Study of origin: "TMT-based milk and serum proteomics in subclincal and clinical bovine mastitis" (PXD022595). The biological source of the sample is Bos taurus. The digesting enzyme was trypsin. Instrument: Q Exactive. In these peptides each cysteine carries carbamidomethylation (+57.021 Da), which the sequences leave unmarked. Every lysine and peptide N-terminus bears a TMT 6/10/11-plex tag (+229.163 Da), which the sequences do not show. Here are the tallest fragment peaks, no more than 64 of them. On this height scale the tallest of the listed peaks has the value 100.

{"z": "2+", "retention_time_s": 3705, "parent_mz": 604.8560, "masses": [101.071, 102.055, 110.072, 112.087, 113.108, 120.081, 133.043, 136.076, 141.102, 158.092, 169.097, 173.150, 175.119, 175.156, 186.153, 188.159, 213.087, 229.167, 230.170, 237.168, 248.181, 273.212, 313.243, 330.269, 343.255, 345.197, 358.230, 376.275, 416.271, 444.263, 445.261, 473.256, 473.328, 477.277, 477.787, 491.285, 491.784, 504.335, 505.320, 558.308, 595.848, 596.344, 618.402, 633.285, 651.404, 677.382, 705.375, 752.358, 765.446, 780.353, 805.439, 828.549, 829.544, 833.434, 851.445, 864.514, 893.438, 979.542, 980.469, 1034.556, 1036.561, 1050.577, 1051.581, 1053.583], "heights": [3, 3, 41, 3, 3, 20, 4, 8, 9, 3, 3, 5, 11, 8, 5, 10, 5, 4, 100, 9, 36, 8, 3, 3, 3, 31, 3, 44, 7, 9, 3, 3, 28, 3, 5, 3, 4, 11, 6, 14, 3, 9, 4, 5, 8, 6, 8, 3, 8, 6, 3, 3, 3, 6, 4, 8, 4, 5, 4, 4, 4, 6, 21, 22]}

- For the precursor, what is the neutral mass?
  M = (m/z − 1.00728) × 2 = 1207.697 Da.

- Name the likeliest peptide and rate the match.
  N[Deamidated]VGGGAFK (prob. 95%)

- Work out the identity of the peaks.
  120.08  imm. F
230.17  whole tag
345.20  b1
376.28  y1
416.27  a2
444.26  b2
558.31  b4
595.85  p-18^2
596.34  p-17^2
651.40  y4
765.45  y6
805.44  a7
833.43  b7
864.51  y7

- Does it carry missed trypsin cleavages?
  Zero missed sites.